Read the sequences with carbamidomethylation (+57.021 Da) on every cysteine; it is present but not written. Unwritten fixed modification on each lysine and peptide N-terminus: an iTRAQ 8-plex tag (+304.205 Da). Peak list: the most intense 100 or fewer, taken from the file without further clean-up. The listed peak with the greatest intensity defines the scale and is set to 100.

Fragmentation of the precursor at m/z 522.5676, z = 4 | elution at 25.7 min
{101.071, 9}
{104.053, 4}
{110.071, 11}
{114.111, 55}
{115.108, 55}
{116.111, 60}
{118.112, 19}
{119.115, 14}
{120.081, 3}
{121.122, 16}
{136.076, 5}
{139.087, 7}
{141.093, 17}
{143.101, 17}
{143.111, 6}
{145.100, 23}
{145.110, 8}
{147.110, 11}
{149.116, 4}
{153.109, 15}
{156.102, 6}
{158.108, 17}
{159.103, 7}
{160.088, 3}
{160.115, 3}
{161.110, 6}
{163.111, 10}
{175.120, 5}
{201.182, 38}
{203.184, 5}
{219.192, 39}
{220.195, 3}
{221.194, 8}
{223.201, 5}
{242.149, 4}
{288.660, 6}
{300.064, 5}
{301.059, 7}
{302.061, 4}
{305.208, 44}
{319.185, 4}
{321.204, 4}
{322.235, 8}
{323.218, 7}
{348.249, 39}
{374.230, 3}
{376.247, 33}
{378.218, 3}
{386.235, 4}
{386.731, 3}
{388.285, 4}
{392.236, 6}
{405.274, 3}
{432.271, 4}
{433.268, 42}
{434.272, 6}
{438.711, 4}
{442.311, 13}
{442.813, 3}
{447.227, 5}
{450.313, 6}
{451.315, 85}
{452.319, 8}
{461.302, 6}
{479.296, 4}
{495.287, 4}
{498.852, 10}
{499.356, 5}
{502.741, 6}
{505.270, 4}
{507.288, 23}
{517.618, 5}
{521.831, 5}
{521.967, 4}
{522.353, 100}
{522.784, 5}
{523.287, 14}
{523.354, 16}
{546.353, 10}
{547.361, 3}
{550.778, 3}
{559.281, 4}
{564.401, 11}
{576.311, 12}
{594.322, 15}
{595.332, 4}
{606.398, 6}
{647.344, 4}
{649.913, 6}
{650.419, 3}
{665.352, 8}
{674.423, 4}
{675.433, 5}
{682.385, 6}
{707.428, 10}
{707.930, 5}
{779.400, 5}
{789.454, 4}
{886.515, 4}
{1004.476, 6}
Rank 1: QLQDSSQLKK
P(correct): 99%
Mods: only the fixed ones; Elemental formula: C70[13C]21H159N24[15N]3O27; Calculated monoisotopic mass: 2086.2514 Da; Precursor mass error: -4.8 ppm; Intensity explained: 37%; Backbone bonds with an ion: 8 of 9; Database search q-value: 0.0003; Observed mass: 2086.241 Da; Order taken from the database: S6-Q7
Fragment assignments: 451.315 is y1 | 442.311 is y2 2+ | 498.852 is y3 2+ | 606.398 is y5 2+ | 649.913 is y6 2+ | 707.428 is y7 2+ | 433.268 is b1 | 546.353 is b2 | 674.423 is b3 | 405.274 is a1 | 101.071 is Q immonium | 114.111 is reporter ion | 115.108 is reporter ion | 116.111 is reporter ion | 118.112 is reporter ion | 119.115 is reporter ion | 121.122 is reporter ion | 434.272 is b1 13C | 442.813 is y2 2+ 13C | 452.319 is y1 13C | 499.356 is y3 2+ 13C | 547.361 is b2 13C | 650.419 is y6 2+ 13C | 707.930 is y7 2+ 13C

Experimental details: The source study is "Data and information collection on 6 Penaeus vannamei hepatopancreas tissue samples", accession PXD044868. The biological material was derived from Penaeus vannamei. The sample: material: hepatopancreas; treatment: white spot syndrome virus infection; time: 12 h post infection. Protease: trypsin. Spectra from Q Exactive HF.